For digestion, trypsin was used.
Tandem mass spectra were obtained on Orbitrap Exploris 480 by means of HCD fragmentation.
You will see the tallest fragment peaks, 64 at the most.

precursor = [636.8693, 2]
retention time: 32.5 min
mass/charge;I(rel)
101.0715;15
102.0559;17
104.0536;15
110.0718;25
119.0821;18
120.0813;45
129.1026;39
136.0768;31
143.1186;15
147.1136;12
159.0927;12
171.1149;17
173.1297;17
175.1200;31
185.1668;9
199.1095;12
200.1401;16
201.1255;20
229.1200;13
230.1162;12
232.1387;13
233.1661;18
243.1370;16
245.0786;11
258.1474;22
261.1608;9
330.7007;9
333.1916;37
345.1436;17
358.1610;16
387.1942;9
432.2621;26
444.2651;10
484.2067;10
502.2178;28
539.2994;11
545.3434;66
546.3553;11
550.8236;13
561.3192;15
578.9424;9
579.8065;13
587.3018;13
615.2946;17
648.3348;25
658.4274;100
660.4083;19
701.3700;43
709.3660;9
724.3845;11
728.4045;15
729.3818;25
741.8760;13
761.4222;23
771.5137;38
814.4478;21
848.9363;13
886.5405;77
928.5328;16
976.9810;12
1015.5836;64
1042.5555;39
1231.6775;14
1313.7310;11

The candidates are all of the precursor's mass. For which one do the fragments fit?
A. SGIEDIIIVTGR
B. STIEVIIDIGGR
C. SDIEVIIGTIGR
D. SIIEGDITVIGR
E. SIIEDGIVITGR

A.

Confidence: almost certain
Annotated peaks: y1 at 175.12 | y2 at 232.14 | y3 at 333.19 | y4 at 432.26 | y5 at 545.34 | y6 at 658.43 | y7 at 771.51 | y8 at 886.54 | y9 at 1015.58 | b3 at 258.15 | b4 at 387.19 | b5 at 502.22 | b6 at 615.29 | b5-H2O at 484.21 | internal IED at 358.16 | Imm-E at 102.06